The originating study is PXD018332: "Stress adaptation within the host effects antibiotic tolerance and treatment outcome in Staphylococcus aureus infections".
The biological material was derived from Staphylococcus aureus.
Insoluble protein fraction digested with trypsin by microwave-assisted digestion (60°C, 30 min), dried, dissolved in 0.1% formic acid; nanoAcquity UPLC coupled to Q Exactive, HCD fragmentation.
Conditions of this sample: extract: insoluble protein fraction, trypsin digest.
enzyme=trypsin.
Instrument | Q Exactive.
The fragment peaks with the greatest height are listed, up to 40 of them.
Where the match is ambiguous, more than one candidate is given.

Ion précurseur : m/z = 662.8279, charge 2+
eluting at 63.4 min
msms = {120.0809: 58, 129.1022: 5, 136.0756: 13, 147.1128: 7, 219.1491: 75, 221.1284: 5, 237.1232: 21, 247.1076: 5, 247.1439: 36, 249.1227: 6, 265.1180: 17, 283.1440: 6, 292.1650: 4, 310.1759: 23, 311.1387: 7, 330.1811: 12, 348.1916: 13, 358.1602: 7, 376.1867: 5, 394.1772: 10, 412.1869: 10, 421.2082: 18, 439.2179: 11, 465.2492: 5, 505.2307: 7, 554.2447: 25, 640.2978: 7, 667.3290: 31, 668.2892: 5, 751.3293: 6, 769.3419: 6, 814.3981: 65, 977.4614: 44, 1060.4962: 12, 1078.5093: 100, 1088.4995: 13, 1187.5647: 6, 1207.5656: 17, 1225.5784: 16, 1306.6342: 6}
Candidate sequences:
1. VFTYFLDEYK (almost certain)
Chemical formula: C66H89N11O18
Calculated mass: 1323.6387 Da
Matched intensity: 93%
Bond coverage: 9 of 9
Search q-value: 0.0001
Protein: tRNA-specific 2-thiouridylase MnmA (mnmA, Q931Q6)
Location: 82-91
Organism: Staphylococcus aureus
Order not fixed by the main ion series: none
Fragment assignments: Imm-F = 120.0809 | y1-18 = 129.1022 | Imm-Y = 136.0756 | y1 = 147.1128 | a2 = 219.1491 | FT-28 internal = 221.1284 | TY-28 internal = 237.1232 | TY-18 internal = 247.1076 | b2 = 247.1439 | FT internal = 249.1227 | TY internal = 265.1180 | YF-28 internal = 283.1440 | y2-18 = 292.1650 | y2 = 310.1759 | YF internal = 311.1387 | b3-18 = 330.1811 | b3 = 348.1916 | LDE internal = 358.1602 | FLD internal = 376.1867 | FTY-18 internal = 394.1772 | FTY internal = 412.1869 | y3-18 = 421.2082 | y3 = 439.2179 | FLDE internal = 505.2307 | y4 = 554.2447 | y5 = 667.3290 | y6 = 814.3981 | y7 = 977.4614 | y8-18 = 1060.4962 | y8 = 1078.5093 | y9-18 = 1207.5656 | y9 = 1225.5784